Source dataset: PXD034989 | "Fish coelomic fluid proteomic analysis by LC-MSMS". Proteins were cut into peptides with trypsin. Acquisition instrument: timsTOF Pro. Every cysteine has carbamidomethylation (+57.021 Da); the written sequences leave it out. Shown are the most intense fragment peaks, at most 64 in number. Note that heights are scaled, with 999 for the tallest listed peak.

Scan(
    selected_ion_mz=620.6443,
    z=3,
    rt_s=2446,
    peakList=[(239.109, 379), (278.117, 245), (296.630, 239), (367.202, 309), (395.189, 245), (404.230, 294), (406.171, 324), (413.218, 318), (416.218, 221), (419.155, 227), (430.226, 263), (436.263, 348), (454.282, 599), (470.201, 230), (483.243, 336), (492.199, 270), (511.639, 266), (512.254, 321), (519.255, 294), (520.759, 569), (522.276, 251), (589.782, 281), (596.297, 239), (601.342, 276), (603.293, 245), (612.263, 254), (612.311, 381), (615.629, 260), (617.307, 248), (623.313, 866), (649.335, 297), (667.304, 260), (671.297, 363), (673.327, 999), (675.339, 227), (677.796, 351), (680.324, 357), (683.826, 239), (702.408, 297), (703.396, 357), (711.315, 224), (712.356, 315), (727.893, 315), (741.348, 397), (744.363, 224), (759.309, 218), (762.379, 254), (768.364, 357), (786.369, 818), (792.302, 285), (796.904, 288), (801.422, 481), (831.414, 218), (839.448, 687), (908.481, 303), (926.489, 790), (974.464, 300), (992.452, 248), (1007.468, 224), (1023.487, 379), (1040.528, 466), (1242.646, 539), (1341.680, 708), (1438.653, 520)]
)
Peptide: YNQLTSINSHTFHGLK [90%]
PTMs: none
Calculated monoisotopic mass: 1858.9326 Da
Explained intensity: 32%
Bond coverage: 8 of 15
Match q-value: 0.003
Precursor neutral mass: 1858.911 Da
Residues the ladder does not order: Y1-N2, T5-I7, H10-T11, H13-K16
Explained peaks:
278.117 b2
406.171 b3
430.226 internal QLTS
436.263 y4-H2O
454.282 y4
512.254 y9-NH3 2+
519.255 b4
520.759 y9 2+
601.342 y5
612.311 y11-NH3 2+
727.893 y13 2+
839.448 y7
908.481 y8-H2O
926.489 y8
1023.487 y9-NH3
1040.528 y9
1341.680 y12
Probable co-eluting peptide: HTIVGDYTDGKGPDWAK (3+, m/z 620.63): y3 404.230, b6 623.313, y6 673.327, y7 801.422